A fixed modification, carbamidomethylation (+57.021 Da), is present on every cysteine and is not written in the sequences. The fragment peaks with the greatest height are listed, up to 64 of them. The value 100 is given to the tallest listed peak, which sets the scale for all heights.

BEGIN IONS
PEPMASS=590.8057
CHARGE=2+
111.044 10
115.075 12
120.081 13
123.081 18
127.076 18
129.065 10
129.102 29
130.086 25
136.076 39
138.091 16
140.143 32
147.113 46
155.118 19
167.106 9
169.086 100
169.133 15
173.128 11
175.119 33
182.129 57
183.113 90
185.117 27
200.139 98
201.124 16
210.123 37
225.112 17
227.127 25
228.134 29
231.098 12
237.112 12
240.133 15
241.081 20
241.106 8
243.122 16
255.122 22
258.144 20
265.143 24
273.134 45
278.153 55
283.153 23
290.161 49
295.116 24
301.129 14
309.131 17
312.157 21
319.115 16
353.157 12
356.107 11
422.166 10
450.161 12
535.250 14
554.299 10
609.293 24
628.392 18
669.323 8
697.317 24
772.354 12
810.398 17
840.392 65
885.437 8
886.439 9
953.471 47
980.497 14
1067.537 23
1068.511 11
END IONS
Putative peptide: QVLGNDYIMK
Estimated confidence: 99%
Other candidates: none
Chemical formula: C52H85N13O16S
Monoisotopic mass: 1179.5958 Da
Matched intensity: 34%
Stretches of unproven order: Q1-V2, G4-N5, Y7-I8
Peak identities: 147.11 y1 | 278.15 y2 | 554.30 y4 | 669.32 y5 | 840.39 y7 | 953.47 y8 | 228.13 b2 | 129.10 y1-H2O | 130.09 y1-NH3 | 210.12 b2-H2O | 609.29 b6-H2O | 772.35 b7-H2O | 885.44 b8-H2O | 200.14 a2 | 450.16 internal-GNDY | 136.08 imm. Y | 886.44 b8-H2O 13C

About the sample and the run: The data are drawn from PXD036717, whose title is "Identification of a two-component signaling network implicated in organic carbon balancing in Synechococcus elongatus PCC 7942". Species of origin: Synechococcus elongatus PCC 7942 = FACHB-805. Recorded for this sample: strain: PCC 7942; material: cells; genotype: sucrose export strain (CscB-SPS); extract: streptavidin-enriched biotinylated proteins; comparison: RpaA-APEX2 bait versus parent strain without fusion. The proteins had been digested by trypsin. Analysis was carried out on Q Exactive. Note that fragments of known charge are reported as if singly charged.